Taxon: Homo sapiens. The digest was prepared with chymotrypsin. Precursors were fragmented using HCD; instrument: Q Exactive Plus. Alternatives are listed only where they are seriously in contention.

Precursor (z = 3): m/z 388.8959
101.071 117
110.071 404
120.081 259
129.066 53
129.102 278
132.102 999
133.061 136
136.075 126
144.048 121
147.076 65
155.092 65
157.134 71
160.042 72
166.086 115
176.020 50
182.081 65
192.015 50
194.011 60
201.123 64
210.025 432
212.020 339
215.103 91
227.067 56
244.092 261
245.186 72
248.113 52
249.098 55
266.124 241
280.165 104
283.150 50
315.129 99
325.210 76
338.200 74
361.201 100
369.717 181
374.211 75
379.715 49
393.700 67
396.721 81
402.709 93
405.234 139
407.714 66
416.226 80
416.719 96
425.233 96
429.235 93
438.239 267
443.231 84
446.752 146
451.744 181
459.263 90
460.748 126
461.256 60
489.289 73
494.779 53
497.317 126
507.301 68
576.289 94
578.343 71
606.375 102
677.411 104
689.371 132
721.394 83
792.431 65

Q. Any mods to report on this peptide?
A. None to report.

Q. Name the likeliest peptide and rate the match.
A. HQKLVDQALL
P(correct): 99%

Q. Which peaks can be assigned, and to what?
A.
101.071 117 imm(Q)
110.071 404 imm(H)
120.081 259 ?
129.066 53 ?
129.102 278 ?
132.102 999 y1
133.061 136 ?
136.075 126 ?
144.048 121 ?
147.076 65 ?
155.092 65 ?
157.134 71 ?
160.042 72 ?
166.086 115 ?
176.020 50 ?
182.081 65 ?
192.015 50 ?
194.011 60 ?
201.123 64 ?
210.025 432 ?
212.020 339 ?
215.103 91 ?
227.067 56 ?
244.092 261 ?
245.186 72 y2
248.113 52 b2-H2O
249.098 55 b2-NH3
266.124 241 b2
280.165 104 ?
283.150 50 ?
315.129 99 internal DQA
325.210 76 ?
338.200 74 ?
361.201 100 b6 2+
369.717 181 ?
374.211 75 ?
379.715 49 ?
393.700 67 ?
396.721 81 ?
402.709 93 ?
405.234 139 ?
407.714 66 ?
416.226 80 b7-H2O 2+
416.719 96 b7-NH3 2+
425.233 96 b7 2+
429.235 93 ?
438.239 267 ?
443.231 84 ?
446.752 146 ?
451.744 181 b8-H2O 2+
459.263 90 ?
460.748 126 b8 2+
461.256 60 ?
489.289 73 b4-H2O
494.779 53 ?
497.317 126 ?
507.301 68 b4
576.289 94 ?
578.343 71 ?
606.375 102 b5
677.411 104 ?
689.371 132 ?
721.394 83 b6
792.431 65 ?

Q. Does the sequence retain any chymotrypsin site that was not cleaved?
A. Uncut after L4 and L9; total 2.

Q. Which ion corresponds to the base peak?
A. The identity of the m/z 132.102 peak is y1: the last residue (L), charge 1+.

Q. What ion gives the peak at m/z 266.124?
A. m/z 266.124 is labelled b2, which refers to the first 2 residues (HQ), charge 1+.

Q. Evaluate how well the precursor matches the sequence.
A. Referenced to the computed m/z of 388.8960, the error is -0.3 ppm.